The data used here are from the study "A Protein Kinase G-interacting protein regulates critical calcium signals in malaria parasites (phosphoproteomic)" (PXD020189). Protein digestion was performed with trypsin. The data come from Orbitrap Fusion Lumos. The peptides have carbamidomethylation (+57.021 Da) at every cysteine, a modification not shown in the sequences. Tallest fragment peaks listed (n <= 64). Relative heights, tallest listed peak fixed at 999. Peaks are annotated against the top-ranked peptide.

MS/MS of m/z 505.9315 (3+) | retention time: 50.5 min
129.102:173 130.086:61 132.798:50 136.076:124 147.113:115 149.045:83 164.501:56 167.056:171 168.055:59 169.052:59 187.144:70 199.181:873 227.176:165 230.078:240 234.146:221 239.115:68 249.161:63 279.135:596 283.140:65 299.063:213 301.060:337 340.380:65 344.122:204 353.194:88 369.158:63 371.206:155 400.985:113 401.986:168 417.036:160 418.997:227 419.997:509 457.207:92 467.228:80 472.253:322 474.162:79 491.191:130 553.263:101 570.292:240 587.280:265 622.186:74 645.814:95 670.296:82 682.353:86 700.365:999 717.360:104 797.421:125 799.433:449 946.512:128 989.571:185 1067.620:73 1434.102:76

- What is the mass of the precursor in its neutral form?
  1514.773 Da, which is the difference m/z − 1.00728 multiplied by 3.

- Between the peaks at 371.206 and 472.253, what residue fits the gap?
  The gap comes to 101.047. The residue that fits is threonine (T), residue mass 101.048.

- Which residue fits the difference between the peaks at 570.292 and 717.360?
  Taking the difference yields 147.068, in agreement with phenylalanine (F), residue mass 147.068.

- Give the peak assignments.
  147.113: y1 +K
234.146: y2 +S
371.206: y3 +H
472.253: y4 +T
587.280: y5 +D
700.365: y6 +L
799.433: y7 +V
227.176: b2 +LI
570.292: b5 +DNN
717.360: b6 +F
129.102: y1-H2O
130.086: y1-NH3
353.194: y3-H2O
682.353: y6-H2O
553.263: b5-NH3
199.181: a2
230.078: internal-DN
239.115: internal-TH
344.122: internal-DNN
457.207: internal-IDNN
467.228: internal-LDTH
491.191: internal-DNNF

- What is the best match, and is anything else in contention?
  LIDNNFVLDTHSK
Match probability: 0.99

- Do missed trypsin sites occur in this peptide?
  No.